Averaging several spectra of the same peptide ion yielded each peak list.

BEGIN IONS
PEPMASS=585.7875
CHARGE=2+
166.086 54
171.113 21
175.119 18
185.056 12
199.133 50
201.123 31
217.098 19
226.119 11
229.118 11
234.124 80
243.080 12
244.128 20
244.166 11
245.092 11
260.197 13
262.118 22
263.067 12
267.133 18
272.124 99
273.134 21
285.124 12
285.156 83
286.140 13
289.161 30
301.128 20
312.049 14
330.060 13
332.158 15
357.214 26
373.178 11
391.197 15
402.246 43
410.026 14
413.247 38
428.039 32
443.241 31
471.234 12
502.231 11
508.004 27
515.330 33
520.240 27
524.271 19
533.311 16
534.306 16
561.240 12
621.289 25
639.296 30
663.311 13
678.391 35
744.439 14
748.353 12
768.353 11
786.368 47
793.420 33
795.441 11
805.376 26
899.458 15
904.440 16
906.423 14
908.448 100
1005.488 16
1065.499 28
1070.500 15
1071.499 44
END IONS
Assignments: 166.086 y1+ | 244.128 a3+ | 267.133 y2+ | 272.124 b3+ | 286.140 internal GDL | 373.178 internal DKE | 391.197 internal FDK | 520.240 internal FDKE | 524.271 y4+ | 621.289 y5-H2O+ | 639.296 y5+ | 768.353 y6-H2O+ | 786.368 y6+ | 899.458 y7+ | 904.440 b8+ | 1005.488 b9+ | 1071.499 y9+
What it could be:
* VGDLFDKETF (99%)
PTMs: none | Chemical formula: C54H79N11O18 | Monoisotopic mass: 1169.5605 Da | Intensity explained: 29% | Cleavages seen: 7 of 9 | From protein: Adenylosuccinate synthetase (purA, P0A7D4) | Residues: 149-158 | Taxon: Escherichia coli

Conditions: Origin (species): Escherichia coli. These are HCD spectra.